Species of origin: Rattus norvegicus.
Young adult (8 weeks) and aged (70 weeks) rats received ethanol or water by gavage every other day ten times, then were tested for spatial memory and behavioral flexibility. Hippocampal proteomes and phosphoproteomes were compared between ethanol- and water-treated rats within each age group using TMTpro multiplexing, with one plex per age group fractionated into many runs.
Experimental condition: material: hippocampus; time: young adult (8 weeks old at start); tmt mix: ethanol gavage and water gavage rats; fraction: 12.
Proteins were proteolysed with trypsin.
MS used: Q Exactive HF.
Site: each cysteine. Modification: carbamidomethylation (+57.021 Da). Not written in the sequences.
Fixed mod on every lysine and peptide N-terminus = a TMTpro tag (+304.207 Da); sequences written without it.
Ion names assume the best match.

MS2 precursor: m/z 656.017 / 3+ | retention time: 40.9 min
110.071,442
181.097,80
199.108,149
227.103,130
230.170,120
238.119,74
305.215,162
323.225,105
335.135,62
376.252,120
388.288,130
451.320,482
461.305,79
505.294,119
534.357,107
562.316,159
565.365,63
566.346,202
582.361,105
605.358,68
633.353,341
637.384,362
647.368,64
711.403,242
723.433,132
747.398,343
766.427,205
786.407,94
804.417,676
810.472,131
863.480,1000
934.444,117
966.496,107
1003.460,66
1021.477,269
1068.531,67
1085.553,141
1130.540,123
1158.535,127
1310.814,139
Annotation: y1 +K = 451.32 | y2 +D = 566.35 | y3 +A = 637.38 | y4 +E = 766.43 | y5 +P = 863.48 | b1 +A = 376.25 | b2 +E = 505.29 | b3 +G = 562.32 | b4 +A = 633.35 | b5 +N = 747.40 | b6 +G = 804.42 | b6-H2O = 786.41 | b9-H2O = 1085.55 | a4 = 605.36 | internal PT-H2O = 181.10 | internal PT = 199.11 | internal PE = 227.10 | tag ion = 305.22
ID: AEGANGPTTPEADK
Estimated probability: 99%
Also possible: -
Elemental formula: C71[13C]14H138N18[15N]4O30
Matched intensity: 63%
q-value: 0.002
Protein: Glutamate dehydrogenase 1, mitochondrial (Glud1, P10860)
Protein's organism: Rattus norvegicus
Specificity: one end was not made by the enzyme